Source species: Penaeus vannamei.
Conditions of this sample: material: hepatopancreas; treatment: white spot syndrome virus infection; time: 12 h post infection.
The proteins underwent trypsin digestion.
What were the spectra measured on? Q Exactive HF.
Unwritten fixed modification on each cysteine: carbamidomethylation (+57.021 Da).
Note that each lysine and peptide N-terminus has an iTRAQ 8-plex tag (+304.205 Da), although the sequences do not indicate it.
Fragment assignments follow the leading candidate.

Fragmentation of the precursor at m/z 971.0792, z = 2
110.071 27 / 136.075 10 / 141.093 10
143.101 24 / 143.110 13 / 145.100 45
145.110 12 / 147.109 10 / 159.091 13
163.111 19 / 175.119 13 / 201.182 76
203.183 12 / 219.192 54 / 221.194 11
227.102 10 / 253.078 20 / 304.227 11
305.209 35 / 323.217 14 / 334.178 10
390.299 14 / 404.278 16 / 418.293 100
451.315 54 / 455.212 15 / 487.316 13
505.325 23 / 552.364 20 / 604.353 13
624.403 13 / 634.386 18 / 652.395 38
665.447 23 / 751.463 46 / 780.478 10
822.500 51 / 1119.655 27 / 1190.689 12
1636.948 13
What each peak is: 451.315 y1 +K, 552.364 y2 +T, 665.447 y3 +L, 780.478 y4 +D, 1119.655 y7 +PEI, 1190.689 y8 +A, 418.293 b1 +L, 505.325 b2 +S, 652.395 b3 +F, 751.463 b4 +V, 822.500 b5 +A, 487.316 b2-H2O, 634.386 b3-H2O, 390.299 a1, 624.403 a3, 227.102 int. PE, 334.178 int. SFV, 455.212 int. PEID, 305.209 cleaved tag
Suggested sequence: LSFVAPEIDLTK (0.99)
Modifications: only the fixed ones; Elemental formula: C76[13C]14H149N19[15N]2O25; Calculated mass: 1940.1444 Da; Error: -0.3 ppm; Share of listed intensity explained: 55%; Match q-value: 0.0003; From protein: Aldehyde dehydrogenase domain-containing protein (C7M84_002802, A0A423TPT8); Protein positions: 19-30; Stretches of unproven order: P6-I8